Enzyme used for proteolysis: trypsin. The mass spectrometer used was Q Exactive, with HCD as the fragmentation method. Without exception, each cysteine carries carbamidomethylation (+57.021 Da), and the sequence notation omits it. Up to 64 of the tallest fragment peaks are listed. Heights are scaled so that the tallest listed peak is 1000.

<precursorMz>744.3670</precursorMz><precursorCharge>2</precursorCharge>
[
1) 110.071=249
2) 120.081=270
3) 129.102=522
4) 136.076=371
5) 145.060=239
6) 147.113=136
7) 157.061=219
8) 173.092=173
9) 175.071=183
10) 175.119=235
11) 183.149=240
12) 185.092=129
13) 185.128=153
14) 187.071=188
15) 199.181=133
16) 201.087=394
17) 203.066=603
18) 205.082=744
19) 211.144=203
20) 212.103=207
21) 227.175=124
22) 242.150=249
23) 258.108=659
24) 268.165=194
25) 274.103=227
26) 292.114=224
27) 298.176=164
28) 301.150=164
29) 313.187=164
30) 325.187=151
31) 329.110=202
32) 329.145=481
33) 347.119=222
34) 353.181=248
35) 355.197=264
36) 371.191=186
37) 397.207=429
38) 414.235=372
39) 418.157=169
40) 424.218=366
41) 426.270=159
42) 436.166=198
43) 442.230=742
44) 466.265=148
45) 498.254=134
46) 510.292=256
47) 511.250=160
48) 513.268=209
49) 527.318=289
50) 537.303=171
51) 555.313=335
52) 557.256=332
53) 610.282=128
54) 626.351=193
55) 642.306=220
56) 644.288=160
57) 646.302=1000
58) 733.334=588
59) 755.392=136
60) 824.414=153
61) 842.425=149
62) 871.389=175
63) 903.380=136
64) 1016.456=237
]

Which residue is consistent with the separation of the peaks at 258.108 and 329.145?
Observed 71.037, residue mass 71.037, matched to alanine (A).

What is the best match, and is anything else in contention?
AEGALLAESPLGSSDA
Match probability: 0.99

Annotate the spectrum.
y2 +DA at 205.082 | y3 +S at 292.114 | y5 +GS at 436.166 | y7 +PL at 646.302 | y8 +S at 733.334 | b2 +AE at 201.087 | b3 +G at 258.108 | b4 +A at 329.145 | b5 +L at 442.230 | b6 +L at 555.313 | b7 +A at 626.351 | b8 +E at 755.392 | b9 +S at 842.425 | y2-H2O at 187.071 | y3-H2O at 274.103 | y5-H2O at 418.157 | b5-H2O at 424.218 | b6-H2O at 537.303 | b9-H2O at 824.414 | a2 at 173.092 | a4 at 301.150 | a5 at 414.235 | a6 at 527.318 | int. GS at 145.060 | int. SS-H2O at 157.061 | int. SS at 175.071 | int. PL-CO at 183.149 | int. SP at 185.092 | int. AL at 185.128 | int. LL-CO at 199.181 | int. SD at 203.066 | int. PL at 211.144 | int. LL at 227.175 | int. GAL at 242.150 | int. PLG at 268.165 | int. SPL at 298.176 | int. GSSD at 347.119 | int. SPLG at 355.197 | int. EGAL at 371.191 | int. PLGSSD at 557.256

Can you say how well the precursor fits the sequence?
Error +2.9 ppm vs. calculated m/z 744.3648.

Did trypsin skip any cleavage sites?
No missed cleavages.

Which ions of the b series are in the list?
b2, b3, b4, b5, b6, b7, b8 and b9.

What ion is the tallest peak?
The peak at m/z 646.302 is assigned to y7, which represents the last 7 residues (PLGSSDA), charge 1+.